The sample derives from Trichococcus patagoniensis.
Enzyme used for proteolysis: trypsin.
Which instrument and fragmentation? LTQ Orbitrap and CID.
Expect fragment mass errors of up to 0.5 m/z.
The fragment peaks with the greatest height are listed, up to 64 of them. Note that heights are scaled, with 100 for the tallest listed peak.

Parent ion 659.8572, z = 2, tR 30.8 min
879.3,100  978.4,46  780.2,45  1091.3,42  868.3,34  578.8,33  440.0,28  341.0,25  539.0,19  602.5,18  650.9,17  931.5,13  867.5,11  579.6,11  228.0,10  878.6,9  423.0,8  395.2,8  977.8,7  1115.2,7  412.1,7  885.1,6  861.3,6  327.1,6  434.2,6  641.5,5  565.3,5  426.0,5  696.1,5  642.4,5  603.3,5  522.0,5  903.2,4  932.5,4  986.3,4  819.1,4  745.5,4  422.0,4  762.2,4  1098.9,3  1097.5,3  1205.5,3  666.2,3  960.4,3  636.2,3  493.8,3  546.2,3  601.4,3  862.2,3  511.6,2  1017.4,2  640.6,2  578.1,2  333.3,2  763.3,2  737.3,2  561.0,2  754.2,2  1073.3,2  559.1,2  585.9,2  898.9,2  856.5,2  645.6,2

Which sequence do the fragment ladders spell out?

Precursor m/z = 659.8572, charge = 2+, neutral mass = 1317.700 Da.

y series from the C-terminal end, starting value H2O + H+ (19.018):
y? 434.2: +415.2 = residues left unassigned
y? 666.2: +232.0 = a gap that fits M + T (order open)
y? 780.2: +114.0 = N
y? 879.3: +99.1 = V
y? 978.4: +99.1 = V
y? 1091.3: +112.9 = L/I
y? 1205.5: +114.2 = N
From the last y ion to the whole peptide (MH+): 113.2 = L/I

b ions, from the N-terminus, starting at a proton (1.007):
b2 228.0: +227.0 = a gap that fits A + R, or K/Q + V, or L/I + N (order open)
b3 341.0: +113.0 = L/I
b5 539.0: +198.0 = a gap that fits P + T, or V + V (order open)
b7 754.2: +215.2 = a gap that fits K/Q + S, or N + T (order open)
b9 986.3: +232.1 = a gap that fits M + T (order open)
The whole peptide (MH+ - H2O) lies 314.4 above the last b ion, matching a gap that fits K/Q + W (order open)

Joining the ladders at b 754.2 and y 666.2: 100.7 = T
Joining the ladders at b 754.2 and y 434.2: 131.3 = M
Joining the ladders at b 986.3 and y 434.2: 100.8 = T

That gives LNLVVNTMT(314.4 Da); these steps do not settle the rest. Each L may be isoleucine.

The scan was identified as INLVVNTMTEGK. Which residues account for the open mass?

314.4: EGK, 314.159 by calculation
Total: 1317.696 Da calculated, 1317.700 Da from the precursor.

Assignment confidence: very high, 99%
Fragment matches: y(4) (434.2); y(6) (666.2); y(7) (780.2); y(8) (879.3); y(9) (978.4); y(10) (1091.3); y(10)^2+ (546.2); y(11) (1205.5); b(2) (228.0); b(3) (341.0); b(5) (539.0); b(7) (754.2); b(9) (986.3); y(7)-H2O (762.2); y(8)-H2O (861.3); b(4)-H2O (422.0); b(4)-NH3 (423.0); b(5)-NH3 (522.0); b(6)-NH3 (636.2); b(7)-NH3 (737.3); b(8)-H2O (867.5); b(8)-NH3 (868.3); a(4) (412.1); b(4) or y(8)^2+ (440.0); precursor-H2O^2+ (650.9); y(7)-H2O isotope (763.3)